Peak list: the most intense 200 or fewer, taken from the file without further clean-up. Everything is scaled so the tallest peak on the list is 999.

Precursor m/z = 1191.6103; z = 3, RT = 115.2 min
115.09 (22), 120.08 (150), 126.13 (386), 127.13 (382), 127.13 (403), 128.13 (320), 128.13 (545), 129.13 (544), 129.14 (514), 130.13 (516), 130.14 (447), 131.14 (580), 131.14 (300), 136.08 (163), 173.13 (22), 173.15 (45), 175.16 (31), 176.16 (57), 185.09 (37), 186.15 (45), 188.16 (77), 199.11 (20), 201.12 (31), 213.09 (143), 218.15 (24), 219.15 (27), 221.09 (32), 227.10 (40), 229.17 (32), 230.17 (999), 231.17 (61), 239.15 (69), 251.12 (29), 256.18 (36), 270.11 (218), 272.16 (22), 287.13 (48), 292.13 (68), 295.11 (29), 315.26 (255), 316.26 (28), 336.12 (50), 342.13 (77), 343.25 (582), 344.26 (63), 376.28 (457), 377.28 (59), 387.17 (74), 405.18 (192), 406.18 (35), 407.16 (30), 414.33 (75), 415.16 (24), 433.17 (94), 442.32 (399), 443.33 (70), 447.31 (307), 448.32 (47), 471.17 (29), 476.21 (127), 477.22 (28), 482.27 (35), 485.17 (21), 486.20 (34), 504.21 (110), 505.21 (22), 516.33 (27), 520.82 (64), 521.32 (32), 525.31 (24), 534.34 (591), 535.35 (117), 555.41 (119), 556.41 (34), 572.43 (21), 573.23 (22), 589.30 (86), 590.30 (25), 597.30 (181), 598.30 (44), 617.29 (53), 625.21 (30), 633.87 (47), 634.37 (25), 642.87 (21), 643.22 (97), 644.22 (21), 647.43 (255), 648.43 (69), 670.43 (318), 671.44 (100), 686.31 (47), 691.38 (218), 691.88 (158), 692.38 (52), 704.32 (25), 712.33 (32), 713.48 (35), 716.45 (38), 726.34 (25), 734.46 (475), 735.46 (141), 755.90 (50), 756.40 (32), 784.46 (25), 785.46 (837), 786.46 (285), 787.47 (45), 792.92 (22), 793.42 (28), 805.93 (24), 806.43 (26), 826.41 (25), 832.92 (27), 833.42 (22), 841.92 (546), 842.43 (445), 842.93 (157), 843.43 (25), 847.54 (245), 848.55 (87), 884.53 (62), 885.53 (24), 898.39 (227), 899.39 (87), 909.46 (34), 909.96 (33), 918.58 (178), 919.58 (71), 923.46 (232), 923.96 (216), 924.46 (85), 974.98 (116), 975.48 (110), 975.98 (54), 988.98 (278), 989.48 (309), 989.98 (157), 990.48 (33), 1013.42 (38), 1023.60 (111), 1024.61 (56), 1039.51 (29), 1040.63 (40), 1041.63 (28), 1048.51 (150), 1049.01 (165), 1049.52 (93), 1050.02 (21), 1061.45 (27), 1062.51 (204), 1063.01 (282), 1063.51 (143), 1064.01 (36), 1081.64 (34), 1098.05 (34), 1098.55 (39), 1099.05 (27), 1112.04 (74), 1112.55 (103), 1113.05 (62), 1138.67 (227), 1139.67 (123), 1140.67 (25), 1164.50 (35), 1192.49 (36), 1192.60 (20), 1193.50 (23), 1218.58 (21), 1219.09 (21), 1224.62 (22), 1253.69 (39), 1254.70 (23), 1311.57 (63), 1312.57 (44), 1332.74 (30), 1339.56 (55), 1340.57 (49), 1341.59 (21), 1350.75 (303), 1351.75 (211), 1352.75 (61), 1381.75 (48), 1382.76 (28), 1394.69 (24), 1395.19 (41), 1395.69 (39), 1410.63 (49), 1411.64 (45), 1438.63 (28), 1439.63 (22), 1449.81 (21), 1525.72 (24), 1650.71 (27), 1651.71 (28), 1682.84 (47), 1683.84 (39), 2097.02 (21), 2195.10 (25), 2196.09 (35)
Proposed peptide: [TMT6plex]-LVIDDVRPEDEGDYMFVPDGYALSLSAK[TMT6plex] (confidence 99%)
Modified residues: a TMT 6/10/11-plex tag on the N-terminus and a TMT 6/10/11-plex tag on K28
Calculated monoisotopic mass: 3571.8162 Da
Share of listed intensity explained: 84%
From protein: Myosin-binding protein C, fast-type (MYBPC2, A0A3Q2KR66)
Taxon: Equus caballus
Measured neutral mass: 3571.809 Da
Order not shown by the fragments: G12-D13
Peak assignments:
120.08	immonium F
126.13	reporter ion
127.13	reporter ion
127.13	reporter ion
128.13	reporter ion
128.13	reporter ion
129.13	reporter ion
129.14	reporter ion
130.13	reporter ion
130.14	reporter ion
131.14	reporter ion
131.14	reporter ion
136.08	immonium Y
173.13	LS-CO internal
185.09	PD-CO internal
199.11	PE-CO internal
201.12	LS internal
213.09	PD internal
221.09	GY internal
227.10	PE internal
230.17	whole tag
231.17	whole tag isotope
256.18	VR internal
270.11	PDG internal
272.16	ALS internal
292.13	GYA internal
295.11	YM internal
315.26	a1
316.26	a1 isotope
336.12	GDY internal
342.13	PED internal
343.25	b1
344.26	b1 isotope
376.28	y1
377.28	y1 isotope
407.16	DGYA internal
414.33	a2
433.17	PDGY internal
442.32	b2
443.33	b2 isotope
447.31	y2
448.32	y2 isotope
471.17	PEDE internal
482.27	VRPE internal
504.21	PDGYA internal
505.21	PDGYA internal isotope
516.33	y3-H2O
520.82	b7++
521.32	b7++ isotope
534.34	y3
535.35	y3 isotope
555.41	b3
556.41	b3 isotope
617.29	PDGYAL internal
633.87	b9++
634.37	b9++ isotope
643.22	PEDEGD internal
644.22	PEDEGD internal isotope
647.43	y4
648.43	y4 isotope
670.43	b4
671.44	b4 isotope
691.38	b10++
691.88	b10++ isotope
692.38	b10++ 2nd isotope
716.45	y5-H2O
734.46	y5
735.46	y5 isotope
755.90	b11++
756.40	b11++ isotope
785.46	b5
786.46	b5 isotope
787.47	b5 2nd isotope
832.92	b13-H2O++
833.42	b13-H2O++ isotope
841.92	b13++
842.43	b13++ isotope
842.93	b13++ 2nd isotope
843.43	b13++ 3rd isotope
847.54	y6
848.55	y6 isotope
884.53	b6
885.53	b6 isotope
918.58	y7
919.58	y7 isotope
923.46	b14++
923.96	b14++ isotope
924.46	b14++ 2nd isotope
988.98	b15++
989.48	b15++ isotope
989.98	b15++ 2nd isotope
990.48	b15++ 3rd isotope
1023.60	b7-NH3
1024.61	b7-NH3 isotope
1040.63	b7
1041.63	b7 isotope
1062.51	b16++
1063.01	b16++ isotope
1063.51	b16++ 2nd isotope
1064.01	b16++ 3rd isotope
1081.64	y8
1112.04	b17++
1112.55	b17++ isotope
1113.05	b17++ 2nd isotope
1138.67	y9
1139.67	y9 isotope
1140.67	y9 2nd isotope
1218.58	y20++
1219.09	y20++ isotope
1253.69	y10
1254.70	y10 isotope
1332.74	y11-H2O
1350.75	y11
1351.75	y11 isotope
1352.75	y11 2nd isotope
1381.75	b10
1382.76	b10 isotope
1394.69	y23++
1395.19	y23++ isotope
1395.69	y23++ 2nd isotope
1449.81	y12
1682.84	b13
1683.84	b13 isotope

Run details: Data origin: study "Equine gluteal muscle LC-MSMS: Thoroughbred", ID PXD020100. Material from Equus caballus was analysed. Experimental condition: strain: Thoroughbred; material: gluteus medius muscle; mixed groups: 5 RER-susceptible and 5 control horses in one TMT11 multiplex. The protease here was trypsin. Instrument of acquisition: Q Exactive HF.